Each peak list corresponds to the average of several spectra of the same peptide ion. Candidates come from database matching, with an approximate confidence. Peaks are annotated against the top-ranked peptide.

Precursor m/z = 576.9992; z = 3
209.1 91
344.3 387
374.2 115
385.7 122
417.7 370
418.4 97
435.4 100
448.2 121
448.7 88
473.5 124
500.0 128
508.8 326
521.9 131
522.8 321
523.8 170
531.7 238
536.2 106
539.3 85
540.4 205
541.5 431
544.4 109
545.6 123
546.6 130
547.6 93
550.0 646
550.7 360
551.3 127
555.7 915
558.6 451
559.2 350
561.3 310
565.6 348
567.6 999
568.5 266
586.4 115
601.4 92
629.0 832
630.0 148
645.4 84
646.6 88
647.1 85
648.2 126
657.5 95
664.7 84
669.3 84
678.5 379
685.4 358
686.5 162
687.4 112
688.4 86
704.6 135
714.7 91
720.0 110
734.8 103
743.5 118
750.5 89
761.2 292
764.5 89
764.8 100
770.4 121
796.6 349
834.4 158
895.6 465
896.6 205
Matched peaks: y(3) at 374.2, y(4) at 473.5, y(5) at 586.4, y(6) at 685.4, y(8) at 895.6, y(8)(2+) at 448.7, y(9)(2+) at 521.9, y(11)(2+) at 648.2, y(12)(2+) at 704.6, y(13)(2+) at 761.2, y(14)(2+) at 796.6, b(2) at 209.1, b(4) at 435.4, b(6)(2+) at 344.3, b(7) at 834.4, b(7)(2+) at 417.7, b(9)(2+) at 522.8, b(11)(2+) at 629.0, b(12)(2+) at 678.5, b(6)-H2O or b(12)-H2O(2+) at 669.3, y(6) 13C at 686.5, y(8) 13C at 896.6
Likeliest peptide: HAILHDM(ox)PIVLVLNK
Confidence: 0.99
Modifications: oxidation on M7; Molecular formula: C79H133N21O20S; Cleavages seen: 10 of 14; Organism: Schizosaccharomyces pombe; Residues the ladder does not order: H5-D6, P8-I9, L13-K15

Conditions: Sample species: Schizosaccharomyces pombe. Peptide fragmentation: CID. Low-resolution MS/MS; allow 0.5 m/z on fragment masses.